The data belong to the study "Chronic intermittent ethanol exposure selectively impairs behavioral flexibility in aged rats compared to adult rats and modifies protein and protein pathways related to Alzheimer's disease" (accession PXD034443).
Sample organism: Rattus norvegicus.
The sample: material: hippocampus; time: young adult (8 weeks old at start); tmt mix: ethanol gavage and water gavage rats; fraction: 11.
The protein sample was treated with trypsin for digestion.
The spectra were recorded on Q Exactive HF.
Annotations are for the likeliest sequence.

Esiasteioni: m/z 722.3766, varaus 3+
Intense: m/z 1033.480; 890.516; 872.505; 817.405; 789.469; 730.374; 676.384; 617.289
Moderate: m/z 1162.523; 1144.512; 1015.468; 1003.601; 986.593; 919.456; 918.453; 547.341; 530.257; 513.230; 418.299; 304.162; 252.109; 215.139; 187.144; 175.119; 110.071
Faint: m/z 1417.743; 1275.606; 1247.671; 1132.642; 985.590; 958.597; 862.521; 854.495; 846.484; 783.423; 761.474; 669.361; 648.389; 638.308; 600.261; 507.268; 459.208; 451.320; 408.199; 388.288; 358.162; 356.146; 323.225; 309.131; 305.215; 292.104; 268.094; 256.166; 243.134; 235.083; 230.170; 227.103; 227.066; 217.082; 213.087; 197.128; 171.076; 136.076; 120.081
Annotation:
175.12 → y1 +R
304.16 → y2 +E
530.26 → y4 +PE
617.29 → y5 +S
730.37 → y6 +I
817.41 → y7 +S
918.45 → y8 +T
1033.48 → y9 +D
1162.52 → y10 +E
1275.61 → y11 +L
638.31 → y11^2+
418.30 → b1 +(tmtpro)-L
547.34 → b2 +E
676.38 → b3 +E
789.47 → b4 +L
890.52 → b5 +T
1003.60 → b6 +L
1132.64 → b7 +E
1247.67 → b8 +D
513.23 → y4-NH3
600.26 → y5-NH3
1015.47 → y9-H2O
1144.51 → y10-H2O
872.51 → b5-H2O
985.59 → b6-H2O
1417.74 → b10-H2O
648.39 → a3
761.47 → a4
862.52 → a5
187.14 → int LT-CO
197.13 → int LT-H2O
215.14 → int LT
217.08 → int DT
227.10 → int PE
243.13 → int EL
356.15 → int PEE
358.16 → int LED
459.21 → int TLED
305.22 → cleaved tag
ID: (tmtpro)-LEELTLEDTSISPEER, probability 99%
Molecular formula: C86[13C]7H154N20[15N]2O36 | Calculated mass: 2164.1072 Da | Explained intensity: 84% | Protein: N(alpha)-acetyltransferase 25, NatB auxiliary subunit (Naa25, A0A0G2K9Q3) | Location: 1018-1033 | Organism: Rattus norvegicus | Precursor neutral mass: 2164.108 Da | Order taken from the database: P13-E14